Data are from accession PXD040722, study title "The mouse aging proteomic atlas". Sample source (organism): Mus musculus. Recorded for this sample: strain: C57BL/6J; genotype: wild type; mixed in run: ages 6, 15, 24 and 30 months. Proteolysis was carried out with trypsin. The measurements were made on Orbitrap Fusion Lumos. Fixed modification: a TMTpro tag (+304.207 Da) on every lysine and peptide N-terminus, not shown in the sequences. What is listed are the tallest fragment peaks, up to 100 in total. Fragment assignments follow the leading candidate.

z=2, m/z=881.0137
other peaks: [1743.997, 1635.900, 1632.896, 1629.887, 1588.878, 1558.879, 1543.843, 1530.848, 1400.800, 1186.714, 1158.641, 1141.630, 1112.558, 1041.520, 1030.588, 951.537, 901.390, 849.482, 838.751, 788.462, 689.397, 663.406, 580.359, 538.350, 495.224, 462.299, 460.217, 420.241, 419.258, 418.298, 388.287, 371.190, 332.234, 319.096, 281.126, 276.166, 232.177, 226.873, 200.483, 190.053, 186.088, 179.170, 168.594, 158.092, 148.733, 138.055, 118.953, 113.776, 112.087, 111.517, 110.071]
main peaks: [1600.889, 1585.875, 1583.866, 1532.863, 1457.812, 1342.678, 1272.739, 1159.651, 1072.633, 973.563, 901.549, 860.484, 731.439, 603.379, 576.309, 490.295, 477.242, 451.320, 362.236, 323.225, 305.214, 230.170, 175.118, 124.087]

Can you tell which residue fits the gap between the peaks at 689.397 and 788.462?
The observed gap, 99.065, agrees with the residue mass of valine (V), 99.068.

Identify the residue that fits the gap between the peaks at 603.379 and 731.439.
Gap 128.060: glutamine (Q), residue mass 128.059.

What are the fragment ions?
175.118: y1, 276.166: y2, 477.242: y5, 576.309: y6, 689.397: y7, 788.462: y8, 901.549: y9, 1030.588: y10, 1158.641: y11, 362.236: b1, 490.295: b2, 603.379: b3, 731.439: b4, 860.484: b5, 973.563: b6, 1072.633: b7, 158.092: y1-NH3, 460.217: y5-NH3, 1141.630: y11-NH3, 462.299: a2, 371.190: int. IQE, 112.087: imm R-NH3, 305.214: whole tag

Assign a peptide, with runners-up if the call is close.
{"GQIQEIVLVGGSTR": 0.99}